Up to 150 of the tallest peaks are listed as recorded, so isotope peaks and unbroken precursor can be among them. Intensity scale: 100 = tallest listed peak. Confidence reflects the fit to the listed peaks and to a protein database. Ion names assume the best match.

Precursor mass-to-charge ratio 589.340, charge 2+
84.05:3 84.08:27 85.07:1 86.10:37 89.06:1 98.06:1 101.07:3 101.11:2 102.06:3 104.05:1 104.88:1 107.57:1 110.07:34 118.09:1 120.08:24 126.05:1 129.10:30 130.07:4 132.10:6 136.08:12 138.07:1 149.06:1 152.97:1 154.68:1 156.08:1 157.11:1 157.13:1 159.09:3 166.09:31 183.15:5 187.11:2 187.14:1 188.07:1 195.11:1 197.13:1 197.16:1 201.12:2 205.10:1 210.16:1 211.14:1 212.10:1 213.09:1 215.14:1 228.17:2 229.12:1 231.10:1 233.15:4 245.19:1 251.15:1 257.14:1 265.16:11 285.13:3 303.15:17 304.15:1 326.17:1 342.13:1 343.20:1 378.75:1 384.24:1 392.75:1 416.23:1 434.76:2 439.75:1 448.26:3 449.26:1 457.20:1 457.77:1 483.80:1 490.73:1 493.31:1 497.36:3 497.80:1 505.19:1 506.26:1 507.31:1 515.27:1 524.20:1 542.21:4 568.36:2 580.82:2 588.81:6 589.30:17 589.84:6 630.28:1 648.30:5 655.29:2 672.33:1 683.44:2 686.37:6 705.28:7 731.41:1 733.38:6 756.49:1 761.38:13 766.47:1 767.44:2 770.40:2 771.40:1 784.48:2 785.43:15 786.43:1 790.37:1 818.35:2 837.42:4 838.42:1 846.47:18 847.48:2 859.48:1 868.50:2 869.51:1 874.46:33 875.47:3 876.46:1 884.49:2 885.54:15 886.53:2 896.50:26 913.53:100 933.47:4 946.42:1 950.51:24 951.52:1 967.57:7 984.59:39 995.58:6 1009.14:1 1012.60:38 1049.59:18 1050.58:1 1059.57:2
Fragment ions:
- immonium E-H2O, 84.05
- immonium K-NH3, 84.08
- immonium L/I, 86.10
- a1+, 101.11
- immonium E, 102.06
- immonium F, 120.08
- immonium W, 159.09
- y1+, 166.09
- int(EV-CO), 201.12
- b2-H2O+, 210.16
- b2-NH3+, 211.14
- int(TE-H2O), 213.09
- b2+, 228.17
- int(EV), 229.12
- int(TE), 231.10
- y2+, 265.16
- b6-NH3++, 384.24
- b6++, 392.75
- b7-H2O++, 448.26
- b4+, 497.36
- b8-H2O++, 497.80
- prec-NH3++, 580.82
- b5+, 683.44
- a6+, 756.49
- b6-H2O+, 766.47
- b6+, 784.48
- y6+, 837.42
- y6+ isotope, 838.42
- a7+, 885.54
- b7-NH3+, 896.50
- b7+, 913.53
- y7+, 950.51
- y7+ isotope, 951.52
- b8-NH3+, 995.58
- b8+, 1012.60
- y8+, 1049.59
- y8+ isotope, 1050.58
Leading candidate: KVIRWTEVF
How sure: high, 99%
Alternative assignments: none
Chemical formula: C57H88N14O13
Intensity explained: 51%
Backbone bonds with an ion: 8 of 8
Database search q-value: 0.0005
Protein match: Zinc finger FYVE domain-containing protein 9 (ZFYVE9, O95405)
Residues: 1307-1315
Protein's organism: Homo sapiens
Observed mass: 1176.665 Da
Order not shown by the fragments: none

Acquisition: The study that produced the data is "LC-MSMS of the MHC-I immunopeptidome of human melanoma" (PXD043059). The biological material was derived from Homo sapiens. Experimental condition: extract: MHC class I immunoprecipitated peptides. No digest: the peptides were measured without adding a protease. These spectra were measured on orbitrap.